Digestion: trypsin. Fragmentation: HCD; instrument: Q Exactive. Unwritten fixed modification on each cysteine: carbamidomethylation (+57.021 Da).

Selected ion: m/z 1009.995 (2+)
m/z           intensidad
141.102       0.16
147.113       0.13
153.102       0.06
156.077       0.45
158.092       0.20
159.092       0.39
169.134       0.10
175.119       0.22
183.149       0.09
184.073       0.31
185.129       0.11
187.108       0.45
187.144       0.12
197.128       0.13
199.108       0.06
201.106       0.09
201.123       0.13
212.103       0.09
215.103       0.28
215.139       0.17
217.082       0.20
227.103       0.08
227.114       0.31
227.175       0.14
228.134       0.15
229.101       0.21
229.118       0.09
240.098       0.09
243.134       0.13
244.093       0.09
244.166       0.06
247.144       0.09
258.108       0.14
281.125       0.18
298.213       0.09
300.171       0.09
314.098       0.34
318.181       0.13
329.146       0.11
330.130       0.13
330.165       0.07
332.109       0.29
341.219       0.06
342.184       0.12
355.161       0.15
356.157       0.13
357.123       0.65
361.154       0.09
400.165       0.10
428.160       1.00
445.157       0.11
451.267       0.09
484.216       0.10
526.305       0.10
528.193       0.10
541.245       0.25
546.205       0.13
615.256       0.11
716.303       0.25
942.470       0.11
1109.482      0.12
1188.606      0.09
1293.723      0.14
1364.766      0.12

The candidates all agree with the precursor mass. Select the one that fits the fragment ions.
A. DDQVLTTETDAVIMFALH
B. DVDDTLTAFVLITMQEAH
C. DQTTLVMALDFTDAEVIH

(B)

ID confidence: confident
Interpreted peaks: 156.077 [y1]; 187.108 [a2]; 215.103 [b2]; 227.114 [y2]; 314.098 [int DDT-18]; 318.181 [int AFV]; 329.146 [int QEA]; 330.130 [b3]; 330.165 [int DTL]; 332.109 [int DDT]; 356.157 [y3]; 361.154 [int TMQ]; 445.157 [b4]; 484.216 [y4]; 528.193 [b5-18]; 546.205 [b5]; 615.256 [y5]; 716.303 [y6]; 942.470 [y8]; 1188.606 [y10]